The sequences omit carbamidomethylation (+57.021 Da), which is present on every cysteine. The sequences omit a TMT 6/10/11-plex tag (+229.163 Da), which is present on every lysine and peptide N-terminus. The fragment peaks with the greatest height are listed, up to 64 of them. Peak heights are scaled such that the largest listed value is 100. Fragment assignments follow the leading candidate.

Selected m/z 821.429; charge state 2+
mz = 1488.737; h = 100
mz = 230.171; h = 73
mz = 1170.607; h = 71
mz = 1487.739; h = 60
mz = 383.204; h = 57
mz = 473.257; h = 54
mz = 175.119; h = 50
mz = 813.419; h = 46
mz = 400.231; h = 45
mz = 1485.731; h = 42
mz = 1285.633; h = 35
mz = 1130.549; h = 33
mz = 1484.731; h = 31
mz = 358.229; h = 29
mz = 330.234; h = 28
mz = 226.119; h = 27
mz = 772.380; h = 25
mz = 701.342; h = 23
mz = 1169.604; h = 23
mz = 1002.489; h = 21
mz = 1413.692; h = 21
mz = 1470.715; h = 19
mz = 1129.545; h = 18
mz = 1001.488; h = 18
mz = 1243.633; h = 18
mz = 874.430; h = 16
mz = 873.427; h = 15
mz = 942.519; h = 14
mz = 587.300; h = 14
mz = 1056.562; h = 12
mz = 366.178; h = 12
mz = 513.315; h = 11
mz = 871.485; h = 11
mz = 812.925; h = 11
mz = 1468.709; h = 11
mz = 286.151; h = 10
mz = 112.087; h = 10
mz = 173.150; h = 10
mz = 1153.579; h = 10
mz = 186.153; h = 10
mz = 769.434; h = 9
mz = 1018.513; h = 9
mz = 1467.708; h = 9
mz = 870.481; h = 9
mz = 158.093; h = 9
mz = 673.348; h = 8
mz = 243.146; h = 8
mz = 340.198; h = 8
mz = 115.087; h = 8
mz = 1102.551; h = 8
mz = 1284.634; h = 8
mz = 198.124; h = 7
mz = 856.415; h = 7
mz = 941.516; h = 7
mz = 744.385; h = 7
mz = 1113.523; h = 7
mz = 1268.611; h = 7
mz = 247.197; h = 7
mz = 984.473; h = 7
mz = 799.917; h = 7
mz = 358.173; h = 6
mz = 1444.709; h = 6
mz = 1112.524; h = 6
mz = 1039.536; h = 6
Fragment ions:
175.119,y1 +R
400.231,y3 +PQ
513.315,y4 +L
769.434,y6 +QQ
870.481,y7 +T
941.516,y8 +A
1169.604,y10 +NN
1284.634,y11 +D
358.229,b1 +Q
473.257,b2 +D
587.300,b3 +N
701.342,b4 +N
772.380,b5 +A
873.427,b6 +T
1001.488,b7 +Q
1129.545,b8 +Q
158.093,y1-17
286.151,y2-17
383.204,y3-17
1112.524,b8-17
330.234,a1
673.348,a4
744.385,a5
358.173,int. TQQ
112.087,immonium R-17
230.171,whole tag
874.430,b6 13C
1002.489,b7 13C
1113.523,b8-17 13C
Candidates:
  QDNNATQQLPQR 0.99
PTMs: only the fixed ones | Elemental formula: C64[13C]4H113N22[15N]O24 | Theoretical neutral mass: 1640.8433 Da | Cleavages seen: 10 of 11 | Observed mass: 1640.843 Da

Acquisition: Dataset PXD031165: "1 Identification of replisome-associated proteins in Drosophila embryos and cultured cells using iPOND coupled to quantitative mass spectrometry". Derived from Drosophila melanogaster. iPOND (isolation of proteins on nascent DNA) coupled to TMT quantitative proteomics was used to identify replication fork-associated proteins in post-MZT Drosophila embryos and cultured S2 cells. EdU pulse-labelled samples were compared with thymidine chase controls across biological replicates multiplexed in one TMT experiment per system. Experimental condition: extract: iPOND streptavidin pull-down of EdU-labelled nascent chromatin; multiplexed conditions: EdU pulse and thymidine chase replicates. Protease: trypsin. Fragmentation used: HCD.